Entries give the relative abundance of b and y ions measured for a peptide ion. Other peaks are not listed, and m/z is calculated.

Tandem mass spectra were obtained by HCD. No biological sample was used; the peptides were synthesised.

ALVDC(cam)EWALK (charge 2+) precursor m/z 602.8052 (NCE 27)
147.1128 = 11.0 [y1]
185.1284 = 100.0 [b2]
260.1969 = 8.0 [y2]
284.1969 = 11.0 [b3]
331.2340 = 11.0 [y3]
399.2238 = 3.0 [b4]
403.6969 = 4.0 [y6++]
461.2104 = 3.0 [y7++]
510.7446 = 25.0 [y8++]
517.3133 = 9.0 [y4]
567.2866 = 5.0 [y9++]
646.3559 = 6.0 [y5]
806.3865 = 25.0 [y6]
874.3763 = 3.0 [b7]
921.4135 = 81.0 [y7]
945.4135 = 1.0 [b8]
1020.4819 = 69.0 [y8]

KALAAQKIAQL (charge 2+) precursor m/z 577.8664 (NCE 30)
132.1019 = 37.1 [y1]
200.1394 = 51.4 [b2]
260.1605 = 40.0 [y2]
313.2234 = 45.7 [b3]
331.1976 = 14.3 [y3]
384.2605 = 48.6 [b4]
412.7713 = 14.3 [b8++]
448.2898 = 20.0 [b9++]
455.2976 = 48.6 [b5]
512.3191 = 100.0 [b10++]
583.3562 = 42.9 [b6]
711.4512 = 34.3 [b7]
771.4723 = 54.3 [y7]
824.5353 = 74.3 [b8]
842.5094 = 68.5 [y8]
895.5724 = 60.0 [b9]
955.5935 = 62.8 [y9]
1026.6306 = 42.9 [y10]

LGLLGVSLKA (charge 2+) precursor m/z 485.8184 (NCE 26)
171.1128 = 16.0 [b2]
218.1499 = 13.0 [y2]
284.1969 = 57.0 [b3]
331.2340 = 3.0 [y3]
344.2236 = 3.0 [y7++]
397.2809 = 8.0 [b4]
400.7657 = 9.0 [y8++]
418.2660 = 16.0 [y4]
441.2946 = 1.0 [b9++]
454.3024 = 3.0 [b5]
517.3344 = 9.0 [y5]
553.3708 = 4.0 [b6]
574.3559 = 100.0 [y6]
640.4028 = 3.0 [b7]
687.4399 = 63.0 [y7]
800.5240 = 21.0 [y8]
857.5455 = 50.0 [y9]

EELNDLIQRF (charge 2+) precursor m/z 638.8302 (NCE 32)
166.0863 = 4.0 [y1]
259.0925 = 57.0 [b2]
322.1874 = 36.0 [y2]
372.1765 = 5.0 [b3]
450.2459 = 77.0 [y3]
486.2195 = 2.0 [b4]
563.3300 = 90.0 [y4]
601.2464 = 3.0 [b5]
676.4141 = 64.0 [y5]
714.3304 = 2.0 [b6]
791.4410 = 70.0 [y6]
905.4839 = 100.0 [y7]
1018.5680 = 66.0 [y8]
1147.6106 = 3.0 [y9]

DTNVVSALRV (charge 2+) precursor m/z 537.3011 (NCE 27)
217.0819 = 15.0 [b2]
274.1874 = 7.0 [y2]
331.1248 = 58.0 [b3]
387.2714 = 7.0 [y3]
429.2638 = 2.0 [y8++]
430.1932 = 44.0 [b4]
458.3085 = 12.0 [y4]
529.2617 = 6.0 [b5]
545.3406 = 76.0 [y5]
644.4090 = 100.0 [y6]
743.4774 = 13.0 [y7]
857.5203 = 10.0 [y8]

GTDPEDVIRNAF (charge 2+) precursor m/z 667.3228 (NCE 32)
159.0764 = 8.0 [b2]
166.0863 = 39.0 [y1]
237.1234 = 6.0 [y2]
274.1034 = 8.0 [b3]
351.1663 = 2.0 [y3]
371.1561 = 3.0 [b4]
500.1987 = 3.0 [b5]
507.2674 = 40.0 [y4]
530.7747 = 100.0 [y9++]
584.7833 = 4.0 [b11++]
588.2882 = 3.0 [y10++]
620.3515 = 53.0 [y5]
714.2941 = 4.0 [b7]
719.4199 = 38.0 [y6]
827.3781 = 2.0 [b8]
834.4468 = 65.0 [y7]
963.4894 = 43.0 [y8]
983.4792 = 4.0 [b9]
1060.5422 = 87.0 [y9]
1097.5222 = 2.0 [b10]
1168.5593 = 3.0 [b11]
1175.5691 = 9.0 [y10]

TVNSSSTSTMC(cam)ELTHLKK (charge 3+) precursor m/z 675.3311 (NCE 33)
147.1128 = 37.0 [y1]
201.1234 = 88.9 [b2]
275.2078 = 22.2 [y2]
315.1663 = 7.4 [b3]
388.2918 = 22.2 [y3]
525.3508 = 18.5 [y4]
626.3984 = 29.6 [y5]
630.8256 = 3.7 [y10++]
674.3416 = 18.5 [y11++]
724.8654 = 18.5 [y12++]
739.4825 = 11.1 [y6]
768.3815 = 37.0 [y13++]
811.8975 = 40.7 [y14++]
855.4135 = 37.0 [y15++]
868.5251 = 11.1 [y7]
912.4349 = 100.0 [y16++]
1028.5558 = 44.4 [y8]
1159.5962 = 33.3 [y9]
1260.6439 = 22.2 [y10]
1347.6759 = 29.6 [y11]